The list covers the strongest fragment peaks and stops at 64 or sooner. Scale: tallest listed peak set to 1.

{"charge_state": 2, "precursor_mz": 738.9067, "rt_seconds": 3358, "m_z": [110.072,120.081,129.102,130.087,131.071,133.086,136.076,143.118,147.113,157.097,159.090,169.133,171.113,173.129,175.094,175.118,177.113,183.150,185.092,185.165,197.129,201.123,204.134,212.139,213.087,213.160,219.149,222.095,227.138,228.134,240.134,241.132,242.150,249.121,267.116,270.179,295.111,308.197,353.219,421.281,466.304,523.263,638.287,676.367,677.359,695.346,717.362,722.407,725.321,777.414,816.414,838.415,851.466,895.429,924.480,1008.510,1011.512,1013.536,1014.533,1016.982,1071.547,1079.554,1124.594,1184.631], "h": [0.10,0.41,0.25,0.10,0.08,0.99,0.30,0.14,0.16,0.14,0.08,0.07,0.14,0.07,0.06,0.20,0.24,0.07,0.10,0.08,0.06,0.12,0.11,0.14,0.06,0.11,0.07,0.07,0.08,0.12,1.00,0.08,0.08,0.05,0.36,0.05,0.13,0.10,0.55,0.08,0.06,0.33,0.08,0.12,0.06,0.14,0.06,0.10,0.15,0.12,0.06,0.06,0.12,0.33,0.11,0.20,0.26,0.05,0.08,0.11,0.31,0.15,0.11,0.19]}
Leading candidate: (+26.02)-VNLLSFTGSTQVGK [85%]
Modifications: an acetaldehyde adduct on the N-terminus
Mass error: +0.3 ppm
Backbone bonds with an ion: 8 of 13
Taxon: Homo sapiens
Residues whose order the peaks leave open: V1-N2, G8-V12
Assigned peaks: 120.081 is immonium F, 129.102 is y1-18, 130.087 is y1-17, 147.113 is y1, 204.134 is y2, 212.139 is a2, 240.134 is b2, 353.219 is b3, 466.304 is b4, 676.367 is y7, 777.414 is y8, 924.480 is y9, 1011.512 is y10, 1124.594 is y11

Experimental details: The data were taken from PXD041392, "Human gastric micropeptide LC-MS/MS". Sample from Homo sapiens. Sample conditions: extract: 3-10 kDa ultrafiltration fraction. Proteins were cut into peptides with trypsin. Fragmentation was carried out by HCD, with Orbitrap Fusion Lumos as the instrument.